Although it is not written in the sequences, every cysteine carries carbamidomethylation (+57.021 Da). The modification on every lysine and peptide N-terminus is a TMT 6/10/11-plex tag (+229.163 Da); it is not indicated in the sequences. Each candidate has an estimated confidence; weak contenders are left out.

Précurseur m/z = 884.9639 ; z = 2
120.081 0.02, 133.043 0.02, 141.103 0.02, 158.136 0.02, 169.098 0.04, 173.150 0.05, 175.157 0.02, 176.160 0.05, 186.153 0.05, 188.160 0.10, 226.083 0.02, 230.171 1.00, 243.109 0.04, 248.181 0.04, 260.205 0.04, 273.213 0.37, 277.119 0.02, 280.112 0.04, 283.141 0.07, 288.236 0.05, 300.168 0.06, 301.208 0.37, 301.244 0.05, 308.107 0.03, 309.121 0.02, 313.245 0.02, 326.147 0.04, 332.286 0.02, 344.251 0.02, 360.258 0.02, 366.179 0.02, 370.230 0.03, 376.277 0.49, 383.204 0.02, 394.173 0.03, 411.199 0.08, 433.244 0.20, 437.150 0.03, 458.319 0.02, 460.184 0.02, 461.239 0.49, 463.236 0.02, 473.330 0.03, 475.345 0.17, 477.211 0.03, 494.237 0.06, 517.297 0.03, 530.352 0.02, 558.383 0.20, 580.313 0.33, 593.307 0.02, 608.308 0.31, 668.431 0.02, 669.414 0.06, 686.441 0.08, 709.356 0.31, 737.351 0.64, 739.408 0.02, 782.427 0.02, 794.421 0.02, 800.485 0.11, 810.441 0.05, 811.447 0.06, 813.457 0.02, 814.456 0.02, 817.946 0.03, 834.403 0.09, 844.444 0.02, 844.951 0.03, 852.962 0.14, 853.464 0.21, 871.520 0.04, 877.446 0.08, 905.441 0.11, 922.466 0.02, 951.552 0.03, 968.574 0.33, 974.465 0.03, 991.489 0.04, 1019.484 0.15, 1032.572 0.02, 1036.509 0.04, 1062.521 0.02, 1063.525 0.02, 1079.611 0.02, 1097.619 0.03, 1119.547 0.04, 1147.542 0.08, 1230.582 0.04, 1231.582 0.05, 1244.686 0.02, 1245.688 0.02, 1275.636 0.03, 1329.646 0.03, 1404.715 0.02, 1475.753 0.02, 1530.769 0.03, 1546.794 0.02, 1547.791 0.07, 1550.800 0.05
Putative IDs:
- ACFEPANQM(+15.99)VK	0.99
Mods: oxidation on M9
Calculated mass: 1767.9054 Da
Precursor error: +4.5 ppm
Cleavages seen: 10 of 10
Cleavage: one end was not made by the enzyme
Order taken from the database: none
Matched peaks: imm F 120.081 | imm C(cam) 133.043 | int(PA-CO) 141.103 | int(PA) 169.098 | whole tag 230.171 | int(NQ) 243.109 | a1 273.213 | int(FE) 277.119 | int(CF-CO) 280.112 | int(PAN) 283.141 | b1 301.208 | int(CF) 308.107 | y1 376.277 | int(PANQ) 411.199 | a2 433.244 | int(CFE) 437.150 | y2-NH3 458.319 | b2 461.239 | y2 475.345 | y3-CH4SO 558.383 | a3 580.313 | b3 608.308 | y4-CH4SO 686.441 | a4 709.356 | b4 737.351 | y5-CH4SO 800.485 | b5 834.403 | parent-CH4SO 2+ 852.962 | parent-CH4SO 2+ iso1 853.464 | y6-CH4SO 871.520 | a6 877.446 | b6 905.441 | y7-CH4SO 968.574 | a7 991.489 | b7 1019.484 | y7 1032.572 | y8-CH4SO 1097.619 | a8 1119.547 | b8 1147.542 | b9-CH4SO 1230.582 | b9-CH4SO iso1 1231.582 | y9-CH4SO 1244.686 | y9-CH4SO iso1 1245.688 | b10-CH4SO 1329.646 | y10-CH4SO 1404.715

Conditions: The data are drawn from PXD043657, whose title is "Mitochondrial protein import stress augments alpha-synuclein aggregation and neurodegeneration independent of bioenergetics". Taxon: Mus musculus. Conditions of this sample: material: spinal cord, Triton X-100 insoluble fraction; extract: 0.5% Triton X-100 insoluble fraction. The protease used was trypsin. Instrument for these spectra: Orbitrap Fusion Lumos.